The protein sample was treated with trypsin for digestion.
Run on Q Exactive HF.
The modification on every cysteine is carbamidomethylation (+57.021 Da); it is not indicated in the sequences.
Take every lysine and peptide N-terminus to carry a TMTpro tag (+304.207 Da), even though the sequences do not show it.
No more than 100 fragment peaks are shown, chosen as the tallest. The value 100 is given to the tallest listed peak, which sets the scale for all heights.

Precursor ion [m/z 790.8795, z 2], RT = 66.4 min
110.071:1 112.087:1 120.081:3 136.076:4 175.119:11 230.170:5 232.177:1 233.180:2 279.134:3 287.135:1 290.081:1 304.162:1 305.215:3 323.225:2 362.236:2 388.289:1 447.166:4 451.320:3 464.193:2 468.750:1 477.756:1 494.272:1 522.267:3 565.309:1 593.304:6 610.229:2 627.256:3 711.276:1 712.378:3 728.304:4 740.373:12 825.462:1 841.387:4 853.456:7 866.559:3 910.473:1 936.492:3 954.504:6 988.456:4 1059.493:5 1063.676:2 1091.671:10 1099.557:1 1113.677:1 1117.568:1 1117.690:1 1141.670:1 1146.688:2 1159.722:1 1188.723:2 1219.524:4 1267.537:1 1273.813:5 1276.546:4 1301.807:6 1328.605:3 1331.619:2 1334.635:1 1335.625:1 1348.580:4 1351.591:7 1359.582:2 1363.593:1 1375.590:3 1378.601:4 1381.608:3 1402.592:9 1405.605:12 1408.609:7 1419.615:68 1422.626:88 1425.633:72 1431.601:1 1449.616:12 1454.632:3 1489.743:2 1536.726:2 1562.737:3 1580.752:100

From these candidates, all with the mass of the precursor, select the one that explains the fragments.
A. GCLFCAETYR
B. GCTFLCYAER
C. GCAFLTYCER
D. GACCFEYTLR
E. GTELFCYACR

Answer: C

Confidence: 0.99
Fragment assignments: 175.119 = y1 +R, 304.162 = y2 +E, 464.193 = y3 +C, 627.256 = y4 +Y, 728.304 = y5 +T, 841.387 = y6 +L, 988.456 = y7 +F, 1059.493 = y8 +A, 1219.524 = y9 +C, 362.236 = b1 +G, 522.267 = b2 +C, 593.304 = b3 +A, 740.373 = b4 +F, 853.456 = b5 +L, 954.504 = b6 +T, 1117.568 = b7 +Y, 287.135 = y2-NH3, 447.166 = y3-NH3, 610.229 = y4-NH3, 711.276 = y5-NH3, 936.492 = b6-H2O, 1099.557 = b7-H2O, 494.272 = a2, 565.309 = a3, 712.378 = a4, 825.462 = a5, 1580.752 = precursor, 112.087 = imm R-NH3, 120.081 = imm F, 136.076 = imm Y, 305.215 = tag ion